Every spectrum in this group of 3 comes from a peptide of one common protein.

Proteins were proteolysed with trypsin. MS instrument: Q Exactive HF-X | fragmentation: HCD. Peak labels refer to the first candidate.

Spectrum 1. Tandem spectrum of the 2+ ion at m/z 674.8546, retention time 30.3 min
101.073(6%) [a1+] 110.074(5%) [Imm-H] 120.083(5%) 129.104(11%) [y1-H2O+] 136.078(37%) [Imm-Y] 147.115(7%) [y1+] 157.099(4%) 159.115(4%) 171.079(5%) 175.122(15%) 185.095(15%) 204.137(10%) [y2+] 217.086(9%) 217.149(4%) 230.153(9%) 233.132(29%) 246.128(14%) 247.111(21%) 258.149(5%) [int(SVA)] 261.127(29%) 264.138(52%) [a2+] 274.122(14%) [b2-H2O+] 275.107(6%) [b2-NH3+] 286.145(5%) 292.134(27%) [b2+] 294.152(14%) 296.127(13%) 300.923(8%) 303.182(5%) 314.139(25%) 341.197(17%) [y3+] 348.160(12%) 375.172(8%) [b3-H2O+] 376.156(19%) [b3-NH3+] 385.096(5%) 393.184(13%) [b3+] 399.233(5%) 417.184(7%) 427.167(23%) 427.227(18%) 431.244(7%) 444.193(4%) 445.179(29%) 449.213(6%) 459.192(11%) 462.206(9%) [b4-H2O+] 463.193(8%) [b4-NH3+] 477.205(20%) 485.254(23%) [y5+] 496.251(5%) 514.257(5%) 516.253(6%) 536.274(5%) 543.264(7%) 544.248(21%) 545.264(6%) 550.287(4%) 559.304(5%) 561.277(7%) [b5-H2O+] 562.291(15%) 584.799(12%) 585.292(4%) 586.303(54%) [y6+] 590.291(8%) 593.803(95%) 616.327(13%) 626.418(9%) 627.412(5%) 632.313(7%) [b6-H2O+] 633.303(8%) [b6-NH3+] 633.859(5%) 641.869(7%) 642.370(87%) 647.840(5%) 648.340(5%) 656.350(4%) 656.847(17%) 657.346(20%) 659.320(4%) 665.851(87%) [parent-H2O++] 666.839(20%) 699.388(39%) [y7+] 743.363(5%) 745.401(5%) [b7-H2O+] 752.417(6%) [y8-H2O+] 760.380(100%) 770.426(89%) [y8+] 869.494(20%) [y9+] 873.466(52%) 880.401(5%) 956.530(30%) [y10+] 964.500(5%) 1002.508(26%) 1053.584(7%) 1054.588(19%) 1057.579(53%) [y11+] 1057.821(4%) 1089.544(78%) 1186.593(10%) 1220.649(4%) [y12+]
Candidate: QYTSVAITGSHGK - high

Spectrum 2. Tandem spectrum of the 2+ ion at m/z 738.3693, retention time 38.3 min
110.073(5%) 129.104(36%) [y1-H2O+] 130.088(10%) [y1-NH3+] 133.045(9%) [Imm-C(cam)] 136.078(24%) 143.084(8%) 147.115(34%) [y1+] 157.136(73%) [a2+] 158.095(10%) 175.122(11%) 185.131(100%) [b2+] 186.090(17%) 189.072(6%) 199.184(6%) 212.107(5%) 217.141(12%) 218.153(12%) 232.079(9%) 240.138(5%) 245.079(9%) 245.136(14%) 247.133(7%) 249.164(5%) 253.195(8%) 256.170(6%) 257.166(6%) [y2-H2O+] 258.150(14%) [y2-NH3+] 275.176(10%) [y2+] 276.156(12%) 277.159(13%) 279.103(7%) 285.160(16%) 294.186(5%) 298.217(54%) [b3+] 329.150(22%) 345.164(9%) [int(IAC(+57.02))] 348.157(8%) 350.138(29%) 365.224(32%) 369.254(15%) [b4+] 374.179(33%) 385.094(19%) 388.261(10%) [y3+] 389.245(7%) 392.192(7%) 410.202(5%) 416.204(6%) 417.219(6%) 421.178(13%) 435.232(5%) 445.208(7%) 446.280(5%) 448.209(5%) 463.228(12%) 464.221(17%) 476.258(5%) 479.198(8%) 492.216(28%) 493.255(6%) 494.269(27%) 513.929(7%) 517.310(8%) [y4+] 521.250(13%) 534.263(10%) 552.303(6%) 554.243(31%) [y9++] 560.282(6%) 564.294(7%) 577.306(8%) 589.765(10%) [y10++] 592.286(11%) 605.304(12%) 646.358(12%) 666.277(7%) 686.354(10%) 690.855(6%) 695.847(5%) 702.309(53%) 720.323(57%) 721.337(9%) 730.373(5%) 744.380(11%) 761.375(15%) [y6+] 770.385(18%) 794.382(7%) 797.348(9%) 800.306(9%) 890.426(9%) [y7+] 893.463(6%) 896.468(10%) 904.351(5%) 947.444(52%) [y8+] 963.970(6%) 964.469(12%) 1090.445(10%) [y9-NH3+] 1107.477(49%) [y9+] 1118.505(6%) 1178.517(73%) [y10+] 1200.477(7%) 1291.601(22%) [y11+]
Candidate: AIIAC(+57.02)GEDEELQK - high

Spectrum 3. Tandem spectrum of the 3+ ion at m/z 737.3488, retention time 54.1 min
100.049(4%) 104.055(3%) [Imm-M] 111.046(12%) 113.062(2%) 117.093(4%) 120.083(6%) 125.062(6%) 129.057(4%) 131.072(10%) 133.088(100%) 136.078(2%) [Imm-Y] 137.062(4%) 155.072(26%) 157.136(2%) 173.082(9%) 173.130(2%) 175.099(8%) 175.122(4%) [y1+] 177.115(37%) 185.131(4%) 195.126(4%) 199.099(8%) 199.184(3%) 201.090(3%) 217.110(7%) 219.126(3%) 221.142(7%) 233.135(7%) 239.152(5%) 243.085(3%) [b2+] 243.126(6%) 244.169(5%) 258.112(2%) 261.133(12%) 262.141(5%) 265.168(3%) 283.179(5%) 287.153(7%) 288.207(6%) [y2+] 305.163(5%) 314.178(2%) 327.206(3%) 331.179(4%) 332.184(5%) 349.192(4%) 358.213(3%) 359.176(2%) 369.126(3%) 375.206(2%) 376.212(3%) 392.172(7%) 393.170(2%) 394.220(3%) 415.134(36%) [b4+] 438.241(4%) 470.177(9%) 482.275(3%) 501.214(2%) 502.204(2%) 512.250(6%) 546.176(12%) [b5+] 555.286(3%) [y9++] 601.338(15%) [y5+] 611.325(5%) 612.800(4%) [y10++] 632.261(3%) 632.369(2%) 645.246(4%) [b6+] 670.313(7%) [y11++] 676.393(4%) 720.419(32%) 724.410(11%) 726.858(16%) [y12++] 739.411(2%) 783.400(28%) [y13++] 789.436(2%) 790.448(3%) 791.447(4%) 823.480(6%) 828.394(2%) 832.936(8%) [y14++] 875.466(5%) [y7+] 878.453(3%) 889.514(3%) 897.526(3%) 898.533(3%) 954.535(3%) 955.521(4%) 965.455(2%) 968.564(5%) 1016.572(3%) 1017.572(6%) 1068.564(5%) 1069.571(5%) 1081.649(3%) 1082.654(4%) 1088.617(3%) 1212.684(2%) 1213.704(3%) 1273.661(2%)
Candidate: (-17.03)-QMGDMVIIDDYAHHPSEIR - high

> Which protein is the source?
UDP-N-acetylmuramate--L-alanine ligase (murC, A0AAW8RB66, Carnobacterium divergens).

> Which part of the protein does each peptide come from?
QYTSVAITGSHGK (103-115), AIIACGEDEELQK (202-214), QMGDMVIIDDYAHHPSEIR (306-324).

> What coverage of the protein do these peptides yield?
45 out of 443 residues (10%).